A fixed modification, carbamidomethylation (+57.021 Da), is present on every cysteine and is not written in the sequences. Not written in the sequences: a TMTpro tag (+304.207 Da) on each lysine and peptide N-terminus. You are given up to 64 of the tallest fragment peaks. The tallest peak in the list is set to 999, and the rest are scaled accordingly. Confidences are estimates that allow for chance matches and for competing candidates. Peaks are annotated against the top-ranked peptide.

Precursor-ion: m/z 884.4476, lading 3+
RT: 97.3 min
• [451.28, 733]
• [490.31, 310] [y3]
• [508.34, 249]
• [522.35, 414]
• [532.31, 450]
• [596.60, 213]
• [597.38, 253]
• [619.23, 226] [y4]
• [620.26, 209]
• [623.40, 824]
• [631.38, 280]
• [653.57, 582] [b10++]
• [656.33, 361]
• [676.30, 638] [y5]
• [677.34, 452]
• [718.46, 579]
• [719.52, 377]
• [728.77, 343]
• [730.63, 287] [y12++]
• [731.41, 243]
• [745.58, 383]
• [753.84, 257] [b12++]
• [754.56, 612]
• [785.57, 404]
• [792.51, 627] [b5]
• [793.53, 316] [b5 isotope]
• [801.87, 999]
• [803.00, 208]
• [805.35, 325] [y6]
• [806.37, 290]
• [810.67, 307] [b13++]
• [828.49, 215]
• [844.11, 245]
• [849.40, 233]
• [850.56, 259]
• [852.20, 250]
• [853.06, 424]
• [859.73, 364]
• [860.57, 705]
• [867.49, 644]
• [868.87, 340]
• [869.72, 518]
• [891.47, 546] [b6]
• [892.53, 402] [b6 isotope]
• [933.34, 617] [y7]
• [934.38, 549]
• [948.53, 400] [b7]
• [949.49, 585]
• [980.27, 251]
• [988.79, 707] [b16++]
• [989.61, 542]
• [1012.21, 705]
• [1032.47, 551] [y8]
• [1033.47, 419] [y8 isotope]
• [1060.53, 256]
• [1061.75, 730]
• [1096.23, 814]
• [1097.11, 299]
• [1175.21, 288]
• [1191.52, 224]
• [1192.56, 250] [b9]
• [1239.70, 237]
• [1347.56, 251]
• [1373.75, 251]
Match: GTDVDVGPFLNSLVQEGEWER (0.99)
Monoisotopic mass: 2650.3200 Da
Precursor mass error: +0.4 ppm
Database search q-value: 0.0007
From protein: GATOR2 complex protein MIOS (MIOS, Q9NXC5)
Position in protein: 503-523
Neutral mass: 2650.321 Da
Order taken from the database: G1-D5, P8-F9, N11-S12, W19-R21

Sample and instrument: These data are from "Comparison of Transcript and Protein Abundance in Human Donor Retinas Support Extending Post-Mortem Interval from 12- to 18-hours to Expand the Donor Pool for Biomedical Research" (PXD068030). Material from Homo sapiens was analysed. Sample conditions: material: retina (macular punch inferior to fovea); mixed in multiplex: post-mortem interval 12 h and 18 h, 7 donors; fraction: high pH fraction 25% acetonitrile. Cleaved with trypsin. The instrument in this experiment was Orbitrap Eclipse; ions were fragmented by CID. Fragments were measured at unit resolution, so match them within 0.5 m/z.